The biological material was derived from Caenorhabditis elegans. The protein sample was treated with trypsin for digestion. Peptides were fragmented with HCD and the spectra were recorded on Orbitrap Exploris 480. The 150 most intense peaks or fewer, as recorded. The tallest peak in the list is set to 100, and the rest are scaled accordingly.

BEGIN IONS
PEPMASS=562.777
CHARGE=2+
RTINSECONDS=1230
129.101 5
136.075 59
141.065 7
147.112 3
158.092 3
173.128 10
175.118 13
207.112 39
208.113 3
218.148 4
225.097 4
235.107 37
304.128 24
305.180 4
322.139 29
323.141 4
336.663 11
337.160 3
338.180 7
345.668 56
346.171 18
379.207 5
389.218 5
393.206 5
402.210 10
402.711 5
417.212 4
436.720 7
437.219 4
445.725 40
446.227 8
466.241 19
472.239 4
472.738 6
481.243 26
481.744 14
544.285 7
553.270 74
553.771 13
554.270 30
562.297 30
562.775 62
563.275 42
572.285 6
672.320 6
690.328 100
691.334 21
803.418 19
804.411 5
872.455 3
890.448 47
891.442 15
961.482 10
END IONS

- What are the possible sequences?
  YASIHSSGFR
Confidence: high
Other candidates: n/a

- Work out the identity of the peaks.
  y1 175.12
y3 379.21
y4 466.24
y5 553.27
y6 690.33
y6++ 345.67
y7 803.42
y7++ 402.21
y8 890.45
y8++ 445.73
y9 961.48
y9++ 481.24
b2 235.11
b3 322.14
b5 572.29
y1-NH3 158.09
y6-H2O 672.32
y6-H2O++ 336.66
y7-H2O++ 393.21
y8-H2O++ 436.72
y9-H2O++ 472.24
b3-H2O 304.13
b4-H2O 417.21
a2 207.11
a5 544.29
prec++ 562.78
internal-HS 225.10
internal-SIH 338.18
imm. Y 136.08
a2 13C 208.11
b3 13C 323.14
y6++ 13C 346.17
y7++ 13C 402.71
y8-H2O++ 13C 437.22
y8++ 13C 446.23
y9++ 13C 481.74
y5 13C 554.27
prec++ 13C 563.28
y6 13C 691.33

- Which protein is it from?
  Spliceosome RNA helicase DDX39B homolog (hel-1, Q18212), residues 35 to 44.